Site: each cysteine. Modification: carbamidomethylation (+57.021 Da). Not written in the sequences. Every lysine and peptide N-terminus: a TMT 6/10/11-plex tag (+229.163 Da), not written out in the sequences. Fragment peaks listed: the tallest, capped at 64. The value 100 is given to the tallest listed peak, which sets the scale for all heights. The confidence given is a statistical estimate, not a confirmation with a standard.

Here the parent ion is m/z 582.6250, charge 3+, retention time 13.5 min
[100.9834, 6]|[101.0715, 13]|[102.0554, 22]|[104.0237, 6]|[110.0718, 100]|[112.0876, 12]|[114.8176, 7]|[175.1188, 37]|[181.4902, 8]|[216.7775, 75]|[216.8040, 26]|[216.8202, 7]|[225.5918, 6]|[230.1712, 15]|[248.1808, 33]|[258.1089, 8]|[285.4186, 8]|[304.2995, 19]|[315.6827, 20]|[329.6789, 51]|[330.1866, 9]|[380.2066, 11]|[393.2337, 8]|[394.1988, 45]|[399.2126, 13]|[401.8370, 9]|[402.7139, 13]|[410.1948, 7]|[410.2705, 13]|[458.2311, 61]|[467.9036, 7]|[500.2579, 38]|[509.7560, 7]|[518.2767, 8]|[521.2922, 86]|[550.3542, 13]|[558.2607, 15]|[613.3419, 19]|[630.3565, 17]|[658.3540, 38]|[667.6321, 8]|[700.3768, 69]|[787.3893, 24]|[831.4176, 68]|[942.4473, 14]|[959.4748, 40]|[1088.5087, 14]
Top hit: YQHEQMSITHSR
Confidence: very strong, 99%
Molecular formula: C71[13C]4H117N22[15N]O23S
Precursor error: +0.8 ppm
Cleavages seen: 10 of 11
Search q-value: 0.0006
Measured neutral mass: 1744.853 Da
Stretches of unproven order: H10-S11
Peak identities:
imm Q	101.0715
imm E	102.0554
imm H	110.0718
imm R-NH3	112.0876
y1+	175.1188
whole tag	230.1712
internal EQ	258.1089
b3++	329.6789
b1+	393.2337
b4++	394.1988
y3+	399.2126
b5++	458.2311
y4+	500.2579
b2+	521.2922
b7-H2O++	558.2607
y5+	613.3419
a3+	630.3565
b3+	658.3540
y6+	700.3768
b4+	787.3893
y7+	831.4176
y8-NH3+	942.4473
y8+	959.4748
y9+	1088.5087

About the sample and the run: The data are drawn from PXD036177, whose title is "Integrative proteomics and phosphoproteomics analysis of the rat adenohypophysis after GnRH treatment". Species sampled: Rattus norvegicus. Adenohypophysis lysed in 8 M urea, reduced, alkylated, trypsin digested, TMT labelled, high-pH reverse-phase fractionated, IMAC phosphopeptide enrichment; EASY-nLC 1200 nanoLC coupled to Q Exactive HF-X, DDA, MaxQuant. Experimental condition: material: adenohypophysis; multiplexed conditions: negative control and GnRH (gonadorelin) treated. Digestion of the proteins employed trypsin. Spectra were acquired by HCD fragmentation.